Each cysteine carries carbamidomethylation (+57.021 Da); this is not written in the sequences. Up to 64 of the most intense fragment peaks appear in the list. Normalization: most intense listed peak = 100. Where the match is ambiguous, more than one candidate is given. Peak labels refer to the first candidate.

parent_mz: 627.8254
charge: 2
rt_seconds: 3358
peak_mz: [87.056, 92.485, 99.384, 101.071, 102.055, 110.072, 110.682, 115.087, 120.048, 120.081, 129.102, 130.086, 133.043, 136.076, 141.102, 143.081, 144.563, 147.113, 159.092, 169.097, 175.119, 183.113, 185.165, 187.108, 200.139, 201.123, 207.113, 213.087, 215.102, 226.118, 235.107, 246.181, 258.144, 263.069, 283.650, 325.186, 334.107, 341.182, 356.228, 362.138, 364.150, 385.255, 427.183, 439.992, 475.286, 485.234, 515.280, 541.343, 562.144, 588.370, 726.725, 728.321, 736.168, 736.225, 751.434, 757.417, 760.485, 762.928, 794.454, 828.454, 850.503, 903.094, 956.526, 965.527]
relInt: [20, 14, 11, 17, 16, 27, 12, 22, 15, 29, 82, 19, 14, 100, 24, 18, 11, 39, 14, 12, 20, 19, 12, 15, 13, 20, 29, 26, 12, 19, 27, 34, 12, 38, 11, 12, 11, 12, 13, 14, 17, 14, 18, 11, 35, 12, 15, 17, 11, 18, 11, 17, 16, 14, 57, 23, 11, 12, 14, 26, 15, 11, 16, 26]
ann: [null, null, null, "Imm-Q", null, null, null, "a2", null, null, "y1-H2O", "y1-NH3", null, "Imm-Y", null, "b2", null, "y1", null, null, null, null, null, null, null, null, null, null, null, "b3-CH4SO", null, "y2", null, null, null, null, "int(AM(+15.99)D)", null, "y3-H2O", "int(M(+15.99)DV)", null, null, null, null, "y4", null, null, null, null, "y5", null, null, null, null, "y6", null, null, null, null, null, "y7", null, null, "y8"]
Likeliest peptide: AAM(+15.99)DVYLTQVK (firm)
Formula: C55H91N13O18S
Calculated monoisotopic mass: 1253.6326 Da
Precursor error: +2.9 ppm
Cleavages seen: 8 of 10
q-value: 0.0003
Protein match: Apolipoprotein A-I (LOC127362115, A0A8P4GDQ8)
Location: 34-44
Precursor neutral mass: 1253.636 Da
Order taken from the database: T8-Q9

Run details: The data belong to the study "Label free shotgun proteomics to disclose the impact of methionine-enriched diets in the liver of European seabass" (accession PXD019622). Sample source (organism): Dicentrarchus labrax. Liver protein extracted in urea/thiourea/CHAPS, 2-D cleanup, SP3 preparation, Trypsin/LysC digestion; nanoLC on 50 cm C18 EASY-Spray column coupled to Q Exactive, positive DDA top-10 HCD; TOP3 precursor-intensity label-free quantification. Recorded for this sample: material: liver; time: 85 days of feeding. Digested with trypsin. The instrument in this experiment was Q Exactive.